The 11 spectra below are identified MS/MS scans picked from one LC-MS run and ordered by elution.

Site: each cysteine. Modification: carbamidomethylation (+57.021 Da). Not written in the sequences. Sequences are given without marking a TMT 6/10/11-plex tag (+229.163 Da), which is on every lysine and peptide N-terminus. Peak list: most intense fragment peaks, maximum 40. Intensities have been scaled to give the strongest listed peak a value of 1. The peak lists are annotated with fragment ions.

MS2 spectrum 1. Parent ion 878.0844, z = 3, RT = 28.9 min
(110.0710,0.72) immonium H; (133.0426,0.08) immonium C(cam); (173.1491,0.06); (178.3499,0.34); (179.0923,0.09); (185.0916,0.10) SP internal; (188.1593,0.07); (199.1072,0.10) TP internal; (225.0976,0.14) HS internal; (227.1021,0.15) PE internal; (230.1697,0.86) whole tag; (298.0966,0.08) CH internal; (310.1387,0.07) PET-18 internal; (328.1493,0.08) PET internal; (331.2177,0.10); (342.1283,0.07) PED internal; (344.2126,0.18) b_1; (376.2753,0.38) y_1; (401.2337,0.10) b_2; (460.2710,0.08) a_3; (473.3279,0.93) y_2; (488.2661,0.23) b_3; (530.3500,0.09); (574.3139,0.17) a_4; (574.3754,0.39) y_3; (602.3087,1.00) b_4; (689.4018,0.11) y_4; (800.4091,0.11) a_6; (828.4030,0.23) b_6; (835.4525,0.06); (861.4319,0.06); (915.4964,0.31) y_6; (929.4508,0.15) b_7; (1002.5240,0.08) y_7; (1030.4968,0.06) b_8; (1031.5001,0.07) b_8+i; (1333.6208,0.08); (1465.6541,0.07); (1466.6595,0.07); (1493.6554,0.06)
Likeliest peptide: NGSNPETTTSGGCHSPEDTPK isolated at M+1 - 0.99
Explained intensity: 86%; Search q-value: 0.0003; From protein: Golgin subfamily A member 2 (GOLGA2, Q08379); Taxon: Homo sapiens

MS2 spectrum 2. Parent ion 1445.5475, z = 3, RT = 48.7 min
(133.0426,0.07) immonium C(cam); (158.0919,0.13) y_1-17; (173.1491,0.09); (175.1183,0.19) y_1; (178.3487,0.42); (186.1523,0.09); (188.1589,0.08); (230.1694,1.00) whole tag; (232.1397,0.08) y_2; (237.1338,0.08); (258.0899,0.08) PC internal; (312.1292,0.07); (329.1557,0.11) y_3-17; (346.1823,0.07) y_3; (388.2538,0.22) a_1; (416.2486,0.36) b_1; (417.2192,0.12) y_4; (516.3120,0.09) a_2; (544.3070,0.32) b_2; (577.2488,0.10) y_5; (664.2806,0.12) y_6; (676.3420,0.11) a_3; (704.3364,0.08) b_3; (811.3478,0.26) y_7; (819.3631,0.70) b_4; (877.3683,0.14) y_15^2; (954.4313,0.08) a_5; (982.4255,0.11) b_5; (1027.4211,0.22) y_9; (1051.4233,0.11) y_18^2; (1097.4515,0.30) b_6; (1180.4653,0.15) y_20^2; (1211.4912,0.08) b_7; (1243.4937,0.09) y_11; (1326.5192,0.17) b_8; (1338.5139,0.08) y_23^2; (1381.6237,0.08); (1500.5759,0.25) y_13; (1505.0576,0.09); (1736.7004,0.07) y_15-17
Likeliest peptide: WQCDYDNDCGDNSDEESCTPRPCSESEFSCANGR isolated at M+1 - 0.98
Explained intensity: 86%; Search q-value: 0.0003

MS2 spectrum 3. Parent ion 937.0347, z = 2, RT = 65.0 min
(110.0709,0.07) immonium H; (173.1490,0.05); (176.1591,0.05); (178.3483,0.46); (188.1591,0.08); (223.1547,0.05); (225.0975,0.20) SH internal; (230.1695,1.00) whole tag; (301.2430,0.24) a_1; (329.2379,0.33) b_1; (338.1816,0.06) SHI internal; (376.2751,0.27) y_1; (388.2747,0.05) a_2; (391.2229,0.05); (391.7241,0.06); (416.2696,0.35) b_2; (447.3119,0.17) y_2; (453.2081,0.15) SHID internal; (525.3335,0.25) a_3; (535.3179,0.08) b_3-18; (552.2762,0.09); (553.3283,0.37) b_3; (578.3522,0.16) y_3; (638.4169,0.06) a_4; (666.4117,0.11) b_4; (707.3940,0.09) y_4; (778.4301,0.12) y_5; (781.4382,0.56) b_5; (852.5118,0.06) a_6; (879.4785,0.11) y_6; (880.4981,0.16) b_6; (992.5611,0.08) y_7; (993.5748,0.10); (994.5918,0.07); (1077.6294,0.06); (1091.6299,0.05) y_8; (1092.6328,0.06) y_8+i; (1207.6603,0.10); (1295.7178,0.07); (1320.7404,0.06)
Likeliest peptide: VSHIDVITAEMAK isolated at M+1 - 0.99
Explained intensity: 79%; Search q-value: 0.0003

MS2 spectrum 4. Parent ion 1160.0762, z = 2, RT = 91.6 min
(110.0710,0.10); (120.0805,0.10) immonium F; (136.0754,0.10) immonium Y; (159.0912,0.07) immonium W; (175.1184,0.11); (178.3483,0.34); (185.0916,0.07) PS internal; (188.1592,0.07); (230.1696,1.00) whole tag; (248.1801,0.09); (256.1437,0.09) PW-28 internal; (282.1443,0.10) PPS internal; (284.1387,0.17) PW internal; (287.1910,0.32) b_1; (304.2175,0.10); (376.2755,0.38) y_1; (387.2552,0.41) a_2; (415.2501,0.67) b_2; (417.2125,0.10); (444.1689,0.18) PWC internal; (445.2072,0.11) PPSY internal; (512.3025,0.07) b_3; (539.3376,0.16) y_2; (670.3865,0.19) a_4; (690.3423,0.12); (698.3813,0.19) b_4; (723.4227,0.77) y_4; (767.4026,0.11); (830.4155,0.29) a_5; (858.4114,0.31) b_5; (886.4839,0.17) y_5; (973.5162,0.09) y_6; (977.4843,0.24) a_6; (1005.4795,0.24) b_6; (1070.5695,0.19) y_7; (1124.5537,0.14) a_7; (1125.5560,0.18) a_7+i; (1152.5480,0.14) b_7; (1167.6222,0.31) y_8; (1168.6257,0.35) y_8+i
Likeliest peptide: GQPWCFFPPSYPSYK - 0.90
Precursor mass error: -9.5 ppm; Explained intensity: 87%; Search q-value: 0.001; From protein: Lysosomal alpha-glucosidase (GAA, P10253); Taxon: Homo sapiens

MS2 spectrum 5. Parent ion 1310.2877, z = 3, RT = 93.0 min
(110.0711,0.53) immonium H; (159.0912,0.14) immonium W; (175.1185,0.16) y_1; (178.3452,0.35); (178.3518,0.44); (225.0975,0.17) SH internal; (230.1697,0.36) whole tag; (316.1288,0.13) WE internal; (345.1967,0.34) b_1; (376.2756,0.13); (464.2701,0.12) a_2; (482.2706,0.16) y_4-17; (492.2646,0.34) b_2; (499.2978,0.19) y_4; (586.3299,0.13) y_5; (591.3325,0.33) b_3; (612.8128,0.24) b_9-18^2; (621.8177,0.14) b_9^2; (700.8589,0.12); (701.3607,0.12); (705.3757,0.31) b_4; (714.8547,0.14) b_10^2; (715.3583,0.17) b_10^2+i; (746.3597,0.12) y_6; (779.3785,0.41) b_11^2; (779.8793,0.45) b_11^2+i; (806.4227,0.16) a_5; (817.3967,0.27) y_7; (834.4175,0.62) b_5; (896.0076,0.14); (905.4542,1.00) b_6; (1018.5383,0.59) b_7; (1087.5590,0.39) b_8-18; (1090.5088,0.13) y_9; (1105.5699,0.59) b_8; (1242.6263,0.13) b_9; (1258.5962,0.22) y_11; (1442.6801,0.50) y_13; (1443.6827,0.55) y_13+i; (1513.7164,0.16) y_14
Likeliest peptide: DFVNEAISHWELQSEGGQSAAPSPASWACSPNLR isolated at M+1 - 0.95
Explained intensity: 89%; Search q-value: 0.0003; From protein: 5-cytosine rRNA methyltransferase NSUN4 (NSUN4, Q96CB9); Taxon: Homo sapiens

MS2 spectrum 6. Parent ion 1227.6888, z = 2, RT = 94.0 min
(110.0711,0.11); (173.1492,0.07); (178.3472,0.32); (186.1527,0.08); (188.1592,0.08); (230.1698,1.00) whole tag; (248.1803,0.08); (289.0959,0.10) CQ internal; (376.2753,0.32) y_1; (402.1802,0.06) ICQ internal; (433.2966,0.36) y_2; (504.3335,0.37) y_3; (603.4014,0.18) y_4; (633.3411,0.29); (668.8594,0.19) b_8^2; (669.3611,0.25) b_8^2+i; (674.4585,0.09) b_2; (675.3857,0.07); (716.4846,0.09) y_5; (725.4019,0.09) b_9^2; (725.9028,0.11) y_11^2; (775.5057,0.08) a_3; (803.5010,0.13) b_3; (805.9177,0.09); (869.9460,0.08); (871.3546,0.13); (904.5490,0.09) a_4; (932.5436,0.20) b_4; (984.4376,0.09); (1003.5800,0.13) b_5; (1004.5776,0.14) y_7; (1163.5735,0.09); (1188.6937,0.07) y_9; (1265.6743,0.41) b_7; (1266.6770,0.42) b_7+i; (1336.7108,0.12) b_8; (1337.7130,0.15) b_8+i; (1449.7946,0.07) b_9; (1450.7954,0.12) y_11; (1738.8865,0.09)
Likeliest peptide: SKEEAFDAICQLVAGK isolated at M+1 - 0.99
Explained intensity: 76%; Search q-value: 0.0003; From protein: Tubulin polymerization-promoting protein family member 3 (TPPP3, Q9BW30); Taxon: Homo sapiens

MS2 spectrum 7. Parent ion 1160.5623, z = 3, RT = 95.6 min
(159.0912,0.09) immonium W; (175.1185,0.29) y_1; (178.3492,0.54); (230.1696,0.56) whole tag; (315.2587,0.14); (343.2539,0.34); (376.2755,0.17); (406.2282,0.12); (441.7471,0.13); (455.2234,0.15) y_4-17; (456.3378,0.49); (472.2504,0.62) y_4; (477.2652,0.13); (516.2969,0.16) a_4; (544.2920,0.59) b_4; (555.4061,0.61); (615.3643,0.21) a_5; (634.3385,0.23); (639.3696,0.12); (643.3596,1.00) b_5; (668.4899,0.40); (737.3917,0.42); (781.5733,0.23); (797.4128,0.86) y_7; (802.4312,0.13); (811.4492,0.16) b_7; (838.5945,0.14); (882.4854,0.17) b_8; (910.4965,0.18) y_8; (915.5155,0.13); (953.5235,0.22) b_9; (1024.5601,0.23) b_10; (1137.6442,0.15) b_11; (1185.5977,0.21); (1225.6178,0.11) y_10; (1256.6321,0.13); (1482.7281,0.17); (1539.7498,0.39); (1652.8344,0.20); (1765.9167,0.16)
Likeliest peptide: EGGAVPAAAALGAEADDDSADGLWELPVEPAER isolated at M+1 - 0.90
Explained intensity: 50%; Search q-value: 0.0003; From protein: tRNA-uridine aminocarboxypropyltransferase 2 (DTWD2, Q8NBA8); Taxon: Homo sapiens

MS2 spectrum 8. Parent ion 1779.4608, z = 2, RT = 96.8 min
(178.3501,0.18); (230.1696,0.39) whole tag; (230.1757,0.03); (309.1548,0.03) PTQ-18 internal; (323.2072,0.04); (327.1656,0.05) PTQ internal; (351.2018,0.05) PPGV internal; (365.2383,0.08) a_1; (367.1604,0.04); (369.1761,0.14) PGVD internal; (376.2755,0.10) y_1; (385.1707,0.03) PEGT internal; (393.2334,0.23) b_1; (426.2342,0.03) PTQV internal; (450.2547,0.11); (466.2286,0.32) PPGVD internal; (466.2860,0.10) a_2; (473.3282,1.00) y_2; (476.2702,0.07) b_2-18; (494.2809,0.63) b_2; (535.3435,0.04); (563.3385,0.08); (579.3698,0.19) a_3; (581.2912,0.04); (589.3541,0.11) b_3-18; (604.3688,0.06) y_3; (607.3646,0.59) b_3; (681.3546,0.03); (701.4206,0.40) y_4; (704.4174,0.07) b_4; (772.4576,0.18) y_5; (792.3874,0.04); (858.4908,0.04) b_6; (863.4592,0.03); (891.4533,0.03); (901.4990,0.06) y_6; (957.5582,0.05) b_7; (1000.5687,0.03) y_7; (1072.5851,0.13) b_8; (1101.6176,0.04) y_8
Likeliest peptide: YTLPPGVDPTQVSSSLSPEGTLTVEAPMPK isolated at M+1 - 0.90
Explained intensity: 88%; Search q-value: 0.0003; From protein: Heat shock protein beta-1 (HSPB1, P04792); Taxon: Homo sapiens

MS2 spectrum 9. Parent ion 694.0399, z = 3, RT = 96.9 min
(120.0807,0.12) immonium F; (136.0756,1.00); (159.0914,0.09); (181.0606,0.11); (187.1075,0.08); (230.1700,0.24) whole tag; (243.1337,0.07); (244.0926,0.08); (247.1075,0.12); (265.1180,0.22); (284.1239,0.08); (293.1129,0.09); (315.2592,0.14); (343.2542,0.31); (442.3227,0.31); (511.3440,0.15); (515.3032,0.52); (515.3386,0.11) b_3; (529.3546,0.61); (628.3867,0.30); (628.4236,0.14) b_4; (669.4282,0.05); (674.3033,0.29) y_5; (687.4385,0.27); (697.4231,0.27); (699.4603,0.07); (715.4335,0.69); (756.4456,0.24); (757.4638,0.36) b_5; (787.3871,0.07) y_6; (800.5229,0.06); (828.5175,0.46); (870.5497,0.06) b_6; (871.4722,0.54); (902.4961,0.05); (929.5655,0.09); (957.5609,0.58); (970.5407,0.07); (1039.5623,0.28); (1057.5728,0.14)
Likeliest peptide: VSVLELSSTFLPQCNR isolated at M+1 - 0.90
Explained intensity: 14%; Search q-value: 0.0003

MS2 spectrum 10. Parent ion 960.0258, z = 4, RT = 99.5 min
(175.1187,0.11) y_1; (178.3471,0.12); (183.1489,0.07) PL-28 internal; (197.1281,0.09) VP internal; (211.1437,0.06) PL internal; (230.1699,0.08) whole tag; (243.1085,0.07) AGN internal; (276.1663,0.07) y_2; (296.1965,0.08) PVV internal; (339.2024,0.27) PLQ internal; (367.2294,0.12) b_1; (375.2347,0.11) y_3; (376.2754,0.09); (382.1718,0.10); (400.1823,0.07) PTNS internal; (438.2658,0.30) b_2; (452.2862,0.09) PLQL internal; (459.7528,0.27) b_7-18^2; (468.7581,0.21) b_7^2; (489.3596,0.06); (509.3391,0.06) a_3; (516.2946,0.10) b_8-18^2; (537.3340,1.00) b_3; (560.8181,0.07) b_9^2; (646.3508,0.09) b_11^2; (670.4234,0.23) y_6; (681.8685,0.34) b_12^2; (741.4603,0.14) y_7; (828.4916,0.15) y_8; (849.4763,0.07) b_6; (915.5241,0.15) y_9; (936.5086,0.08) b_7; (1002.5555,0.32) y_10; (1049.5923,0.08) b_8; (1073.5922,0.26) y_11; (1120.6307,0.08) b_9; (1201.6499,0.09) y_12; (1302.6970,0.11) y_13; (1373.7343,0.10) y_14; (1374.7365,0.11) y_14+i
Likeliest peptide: HAVPTNSLAGNAYALTSPLQLLATQASSSAPVVVTR isolated at M+2 - 0.90 / HAVPTNSLAGNAYALTSPLQ(+0.98)LLATQASSSAPVVVTR isolated at M+1 - 0.05
Explained intensity: 94%; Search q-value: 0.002; From protein: Forkhead box protein K1 (FOXK1, P85037); Taxon: Homo sapiens

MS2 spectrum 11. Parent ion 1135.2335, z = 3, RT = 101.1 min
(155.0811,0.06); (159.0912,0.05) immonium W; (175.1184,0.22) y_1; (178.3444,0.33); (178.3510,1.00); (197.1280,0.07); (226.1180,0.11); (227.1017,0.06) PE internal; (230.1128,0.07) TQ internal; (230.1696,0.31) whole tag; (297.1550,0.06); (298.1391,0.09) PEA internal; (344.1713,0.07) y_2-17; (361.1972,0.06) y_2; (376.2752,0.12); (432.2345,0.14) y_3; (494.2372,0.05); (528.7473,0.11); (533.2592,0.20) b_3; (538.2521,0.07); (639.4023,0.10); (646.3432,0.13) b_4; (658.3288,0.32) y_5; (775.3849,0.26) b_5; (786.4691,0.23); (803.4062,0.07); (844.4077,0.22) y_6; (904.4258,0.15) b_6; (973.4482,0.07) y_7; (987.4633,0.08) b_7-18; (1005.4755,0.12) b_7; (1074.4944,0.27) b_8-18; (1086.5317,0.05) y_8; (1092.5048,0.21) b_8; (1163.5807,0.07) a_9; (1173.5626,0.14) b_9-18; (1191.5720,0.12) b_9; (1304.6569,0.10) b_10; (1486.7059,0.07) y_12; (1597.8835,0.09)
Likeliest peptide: GMDLEETSVLTQALAQSGQQLEWPEAWR isolated at M+1 - 0.95
Explained intensity: 60%; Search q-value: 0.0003; From protein: Thymidine phosphorylase (TYMP, P19971); Taxon: Homo sapiens

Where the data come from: Organisms in this study: Homo sapiens and Mus musculus. Sample details: material: patient-derived xenograft tumor; clinical group: ER-positive breast cancer; fraction: 05. Proteolysis: trypsin. Tandem mass spectra were obtained on LTQ Orbitrap by means of HCD fragmentation.